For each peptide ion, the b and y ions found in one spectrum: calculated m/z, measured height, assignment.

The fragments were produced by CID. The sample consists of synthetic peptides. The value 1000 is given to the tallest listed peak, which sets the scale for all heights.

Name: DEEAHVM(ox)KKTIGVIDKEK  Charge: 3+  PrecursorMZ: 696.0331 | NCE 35
mz 245.0768 intens 153 <b_2>
mz 260.1423 intens 35 <y_4^2>
mz 276.1554 intens 187 <y_2>
mz 341.1456 intens 26 <b_6^2>
mz 366.2185 intens 5 <y_6^2>
mz 374.1194 intens 130 <b_3>
mz 404.2504 intens 252 <y_3>
mz 445.1565 intens 77 <b_4>
mz 451.2713 intens 25 <y_8^2>
mz 501.7951 intens 102 <y_9^2>
mz 519.2773 intens 144 <y_4>
mz 542.7582 intens 668 <b_9^2>
mz 565.8426 intens 384 <y_10^2>
mz 582.2155 intens 316 <b_5>
mz 593.2820 intens 315 <b_10^2>
mz 629.8901 intens 192 <y_11^2>
mz 632.3614 intens 472 <y_5>
mz 649.8241 intens 829 <b_11^2>
mz 678.3348 intens 1000 <b_12^2>
mz 681.2839 intens 414 <b_6>
mz 703.4078 intens 68 <y_12^2>
mz 727.8690 intens 241 <b_13^2>
mz 731.4298 intens 169 <y_6>
mz 752.9420 intens 285 <y_13^2>
mz 784.4111 intens 199 <b_14^2>
mz 788.4512 intens 805 <y_7>
mz 821.4714 intens 364 <y_14^2>
mz 828.3193 intens 170 <b_7>
mz 841.9246 intens 731 <b_15^2>
mz 856.9900 intens 332 <y_15^2>
mz 901.5353 intens 398 <y_8>
mz 905.9720 intens 325 <b_16^2>
mz 921.5113 intens 290 <y_16^2>
mz 956.4142 intens 236 <b_8>
mz 970.4933 intens 477 <b_17^2>
mz 1002.5830 intens 466 <y_9>
mz 1084.5092 intens 62 <b_9>
mz 1130.6780 intens 91 <y_10>
mz 1185.5569 intens 9 <b_10>
mz 1258.7729 intens 7 <y_11>
mz 1298.6409 intens 10 <b_11>
mz 1405.8083 intens 8 <y_12>
mz 1454.7308 intens 7 <b_13>
mz 1567.8148 intens 2 <b_14>

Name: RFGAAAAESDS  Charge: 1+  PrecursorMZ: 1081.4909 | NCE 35
mz 304.1768 intens 2 <b_2>
mz 361.1983 intens 1 <b_3>
mz 432.2354 intens 6 <b_4>
mz 437.1514 intens 1 <y_4>
mz 503.2725 intens 10 <b_5>
mz 508.1885 intens 1 <y_5>
mz 574.3096 intens 8 <b_6>
mz 579.2256 intens 1 <y_6>
mz 645.3467 intens 23 <b_7>
mz 650.2628 intens 1 <y_7>
mz 721.2999 intens 1 <y_8>
mz 774.3893 intens 166 <b_8>
mz 778.3214 intens 1 <y_9>
mz 861.4213 intens 30 <b_9>
mz 925.3898 intens 8 <y_10>
mz 976.4483 intens 1000 <b_10>

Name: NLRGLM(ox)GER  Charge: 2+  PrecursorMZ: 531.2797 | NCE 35
mz 175.1190 intens 759 <y_1>
mz 221.1321 intens 18 <b_4^2>
mz 228.1343 intens 215 <b_2>
mz 254.6128 intens 26 <y_4^2>
mz 304.1616 intens 70 <y_2>
mz 311.1549 intens 33 <y_5^2>
mz 351.1918 intens 46 <b_6^2>
mz 361.1830 intens 237 <y_3>
mz 379.7025 intens 81 <b_7^2>
mz 384.2354 intens 559 <b_3>
mz 417.7162 intens 220 <y_7^2>
mz 441.2568 intens 259 <b_4>
mz 444.2238 intens 274 <b_8^2>
mz 474.2582 intens 452 <y_8^2>
mz 508.2184 intens 520 <y_4>
mz 554.3409 intens 274 <b_5>
mz 621.3025 intens 158 <y_5>
mz 678.3239 intens 739 <y_6>
mz 701.3763 intens 304 <b_6>
mz 758.3978 intens 127 <b_7>
mz 834.4250 intens 37 <y_7>
mz 887.4404 intens 1000 <b_8>
mz 947.5091 intens 54 <y_8>

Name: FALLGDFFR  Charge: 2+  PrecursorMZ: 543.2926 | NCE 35
mz 175.1190 intens 7 <y_1>
mz 219.1128 intens 212 <b_2>
mz 322.1874 intens 25 <y_2>
mz 332.1969 intens 356 <b_3>
mz 377.6978 intens 3 <y_6^2>
mz 434.2398 intens 182 <y_7^2>
mz 445.2809 intens 247 <b_4>
mz 469.2558 intens 55 <y_3>
mz 502.3024 intens 44 <b_5>
mz 584.2827 intens 94 <y_4>
mz 617.3293 intens 23 <b_6>
mz 641.3042 intens 1000 <y_5>
mz 754.3882 intens 432 <y_6>
mz 764.3978 intens 14 <b_7>
mz 867.4723 intens 320 <y_7>
mz 911.4662 intens 15 <b_8>
mz 938.5094 intens 21 <y_8>

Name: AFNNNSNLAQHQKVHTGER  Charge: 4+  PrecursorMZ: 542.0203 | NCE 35
mz 175.1190 intens 19 <y_1>
mz 181.0951 intens 3 <y_3^2>
mz 200.4347 intens 6 <y_5^3>
mz 219.1128 intens 230 <b_2>
mz 231.6190 intens 5 <y_4^2>
mz 233.4575 intens 10 <y_6^3>
mz 276.1559 intens 7 <y_7^3>
mz 300.1484 intens 22 <y_5^2>
mz 304.1616 intens 9 <y_2>
mz 318.8420 intens 2 <y_8^3>
mz 333.1557 intens 67 <b_3>
mz 361.1830 intens 21 <y_3>
mz 364.5284 intens 33 <y_9^3>
mz 407.2145 intens 32 <y_10^3>
mz 430.8936 intens 84 <y_11^3>
mz 447.1987 intens 70 <b_4>
mz 462.2307 intens 23 <y_4>
mz 468.5883 intens 63 <y_12^3>
mz 477.7594 intens 53 <y_8^2>
mz 506.6026 intens 204 <y_13^3>
mz 535.6132 intens 351 <y_14^3>
mz 546.2889 intens 23 <y_9^2>
mz 561.2416 intens 47 <b_5>
mz 568.6169 intens 59 <b_15^3>
mz 573.6276 intens 700 <y_15^3>
mz 599.2896 intens 62 <y_5>
mz 602.2994 intens 24 <b_16^3>
mz 606.2812 intens 175 <b_11^2>
mz 610.3182 intens 52 <y_10^2>
mz 611.6418 intens 1000 <y_16^3>
mz 645.8367 intens 118 <y_11^2>
mz 648.2736 intens 45 <b_6>
mz 664.3208 intens 41 <b_18^3>
mz 698.6790 intens 202 <y_18^3>
mz 702.3787 intens 448 <y_12^2>
mz 734.3580 intens 47 <b_13^2>
mz 759.4002 intens 61 <y_13^2>
mz 762.3165 intens 20 <b_7>
mz 783.8922 intens 8 <b_14^2>
mz 826.4530 intens 16 <y_7>
mz 852.4217 intens 17 <b_15^2>
mz 859.9377 intens 45 <y_15^2>
mz 875.4006 intens 11 <b_8>
mz 954.5115 intens 11 <y_8>
mz 995.9775 intens 4 <b_18^2>
mz 1074.4963 intens 7 <b_10>
mz 1091.5704 intens 2 <y_9>